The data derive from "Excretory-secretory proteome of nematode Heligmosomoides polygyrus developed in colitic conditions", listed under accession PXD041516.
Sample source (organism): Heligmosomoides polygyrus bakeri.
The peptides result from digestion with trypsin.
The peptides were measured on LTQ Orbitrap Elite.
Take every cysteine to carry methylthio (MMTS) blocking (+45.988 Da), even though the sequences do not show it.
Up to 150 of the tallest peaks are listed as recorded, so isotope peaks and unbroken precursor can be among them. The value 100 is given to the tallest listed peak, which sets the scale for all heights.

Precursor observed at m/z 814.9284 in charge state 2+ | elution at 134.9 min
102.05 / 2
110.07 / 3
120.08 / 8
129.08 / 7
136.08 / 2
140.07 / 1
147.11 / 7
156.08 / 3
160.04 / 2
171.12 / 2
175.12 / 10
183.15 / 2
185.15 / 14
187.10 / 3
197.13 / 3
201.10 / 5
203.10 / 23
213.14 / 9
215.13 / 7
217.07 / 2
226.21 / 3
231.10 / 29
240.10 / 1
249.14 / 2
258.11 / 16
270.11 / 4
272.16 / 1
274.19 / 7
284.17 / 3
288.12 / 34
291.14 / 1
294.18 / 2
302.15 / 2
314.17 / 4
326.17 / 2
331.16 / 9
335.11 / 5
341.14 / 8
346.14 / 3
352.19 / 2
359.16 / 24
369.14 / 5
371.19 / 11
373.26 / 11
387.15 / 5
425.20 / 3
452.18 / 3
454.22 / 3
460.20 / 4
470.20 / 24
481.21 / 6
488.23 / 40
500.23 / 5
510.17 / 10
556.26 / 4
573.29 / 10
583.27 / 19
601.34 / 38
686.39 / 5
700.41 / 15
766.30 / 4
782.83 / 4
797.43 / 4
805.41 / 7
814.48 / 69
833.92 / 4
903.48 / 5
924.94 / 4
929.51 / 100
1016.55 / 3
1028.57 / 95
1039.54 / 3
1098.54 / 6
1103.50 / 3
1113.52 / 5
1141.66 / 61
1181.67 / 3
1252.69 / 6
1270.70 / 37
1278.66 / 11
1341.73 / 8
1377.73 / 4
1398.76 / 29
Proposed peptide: TEGAELVDNVLDVVR, confident
PTMs: none; Molecular formula: C69H117N19O26; Theoretical neutral mass: 1627.8417 Da; Explained intensity: 57%; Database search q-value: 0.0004; Observed mass: 1627.842 Da; Order taken from the database: T1-E2, D8-D12
Peak assignments:
ion	m/z
y(8)	929.51
y(9)	1028.57
y(10)	1141.66
y(11)	1270.70
b(3)	288.12
b(2)	231.10
y(13)	1398.76
b(4)	359.16
a(2)	203.10
b(6)-H2O	583.27
internal EGA	258.11
y(3)	373.26
internal GAEL	371.19
y(1)	175.12
a(4)	331.16
b(4)-H2O	341.14
y(12)	1341.73
y(2)	274.19
y(11)-H2O	1252.69
internal EGAE	387.15
b(3)-H2O	270.11
internal AEL	314.17
imm E	102.05